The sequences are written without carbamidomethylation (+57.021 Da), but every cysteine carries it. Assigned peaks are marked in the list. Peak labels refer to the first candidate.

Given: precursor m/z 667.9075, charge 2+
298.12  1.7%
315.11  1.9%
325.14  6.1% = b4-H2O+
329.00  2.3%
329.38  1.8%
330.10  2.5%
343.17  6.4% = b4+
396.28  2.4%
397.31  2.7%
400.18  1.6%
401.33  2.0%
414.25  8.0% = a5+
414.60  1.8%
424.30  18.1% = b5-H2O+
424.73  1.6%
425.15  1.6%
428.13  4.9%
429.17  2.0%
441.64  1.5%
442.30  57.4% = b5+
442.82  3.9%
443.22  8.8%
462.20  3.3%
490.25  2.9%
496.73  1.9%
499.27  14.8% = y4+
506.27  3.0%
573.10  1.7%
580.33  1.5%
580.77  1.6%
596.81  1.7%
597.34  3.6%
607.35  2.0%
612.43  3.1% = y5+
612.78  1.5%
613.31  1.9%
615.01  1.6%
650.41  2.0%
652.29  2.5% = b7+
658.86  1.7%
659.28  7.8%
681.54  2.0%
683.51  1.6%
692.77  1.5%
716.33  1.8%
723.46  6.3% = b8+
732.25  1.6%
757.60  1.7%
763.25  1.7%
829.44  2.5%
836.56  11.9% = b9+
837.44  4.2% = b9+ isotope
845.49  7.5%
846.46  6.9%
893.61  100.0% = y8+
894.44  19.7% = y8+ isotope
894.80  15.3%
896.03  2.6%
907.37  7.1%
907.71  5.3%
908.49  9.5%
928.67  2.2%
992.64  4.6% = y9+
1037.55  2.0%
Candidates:
1. GATLVPIAIPNLR	0.90
Formula: C61H107N17O16
Share of listed intensity explained: 62%
Backbone bonds with an ion: 5 of 12
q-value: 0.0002
Species: Prymnesium parvum
Neutral mass: 1333.800 Da
Order not fixed by the main ion series: G1-L4, P6-I7, P10-R13

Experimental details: The sample analysed here came from Prymnesium parvum. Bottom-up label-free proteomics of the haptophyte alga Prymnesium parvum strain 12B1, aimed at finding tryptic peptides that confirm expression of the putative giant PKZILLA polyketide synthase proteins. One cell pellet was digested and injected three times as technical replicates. The sample: strain: 12B1; material: lyophilized cell pellet; extract: tryptic peptides (urea/SDS lysate). Proteins were digested with trypsin. Mass spectrometer: Orbitrap Fusion. Fragmentation method: CID. Fragments were measured at unit resolution, so match them within 0.5 m/z.